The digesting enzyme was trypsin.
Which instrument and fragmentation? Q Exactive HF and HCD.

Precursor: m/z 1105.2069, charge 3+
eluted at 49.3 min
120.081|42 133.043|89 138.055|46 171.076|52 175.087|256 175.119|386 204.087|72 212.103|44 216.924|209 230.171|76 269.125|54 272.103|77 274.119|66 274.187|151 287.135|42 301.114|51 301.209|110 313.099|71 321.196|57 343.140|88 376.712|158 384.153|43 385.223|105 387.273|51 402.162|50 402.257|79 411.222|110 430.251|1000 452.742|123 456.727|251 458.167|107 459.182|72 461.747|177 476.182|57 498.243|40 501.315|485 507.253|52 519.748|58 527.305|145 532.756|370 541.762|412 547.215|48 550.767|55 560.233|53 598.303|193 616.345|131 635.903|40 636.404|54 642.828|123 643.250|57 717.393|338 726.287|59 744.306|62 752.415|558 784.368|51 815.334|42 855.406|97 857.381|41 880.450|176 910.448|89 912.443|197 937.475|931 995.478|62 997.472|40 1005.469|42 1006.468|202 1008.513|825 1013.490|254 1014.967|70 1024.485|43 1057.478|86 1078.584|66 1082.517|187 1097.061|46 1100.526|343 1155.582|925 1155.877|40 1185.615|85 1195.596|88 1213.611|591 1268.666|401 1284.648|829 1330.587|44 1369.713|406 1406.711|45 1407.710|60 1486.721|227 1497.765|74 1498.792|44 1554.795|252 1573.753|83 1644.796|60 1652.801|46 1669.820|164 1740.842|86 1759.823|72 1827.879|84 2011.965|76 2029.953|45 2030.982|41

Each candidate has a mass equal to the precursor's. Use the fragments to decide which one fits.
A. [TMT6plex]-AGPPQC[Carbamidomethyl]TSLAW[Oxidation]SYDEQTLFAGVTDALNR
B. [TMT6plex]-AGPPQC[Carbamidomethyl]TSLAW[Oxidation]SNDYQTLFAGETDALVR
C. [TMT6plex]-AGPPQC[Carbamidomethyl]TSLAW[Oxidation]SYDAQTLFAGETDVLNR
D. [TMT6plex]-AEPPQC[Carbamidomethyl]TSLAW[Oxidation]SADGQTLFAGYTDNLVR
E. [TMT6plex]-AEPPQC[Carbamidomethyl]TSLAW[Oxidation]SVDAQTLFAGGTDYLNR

D, [TMT6plex]-AEPPQC[Carbamidomethyl]TSLAW[Oxidation]SADGQTLFAGYTDNLVR. Matched b and y fragment ions: 2 for A, 4 for B, 5 for C, 30 for D and 15 for E.

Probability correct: 90%
Assigned peaks:
immonium F 120.081
immonium C(cam) 133.043
y1 175.119
intact tag 230.171
GQT-H2O internal 269.125
AW[Oxidation] internal 274.119
y2 274.187
GQT internal 287.135
DGQ internal 301.114
b1 301.209
y3 387.273
DGQT internal 402.162
a2 402.257
b2 430.251
W[Oxidation]SAD internal 476.182
y4 501.315
b3 527.305
y5 616.345
y6 717.393
b5 752.415
y7 880.450
b6 912.443
y8 937.475
b7-H2O 995.478
y9 1008.513
b7 1013.490
b8-H2O 1082.517
b8 1100.526
y10 1155.582
a9 1185.615
b9-H2O 1195.596
b9 1213.611
y11 1268.666
b10 1284.648
y12 1369.713
b11 1486.721
y13 1497.765
y14 1554.795
b12 1573.753
b13 1644.796
y15-NH3 1652.801
y15 1669.820
b14 1759.823
y17 1827.879
y18-H2O 2011.965
y18 2029.953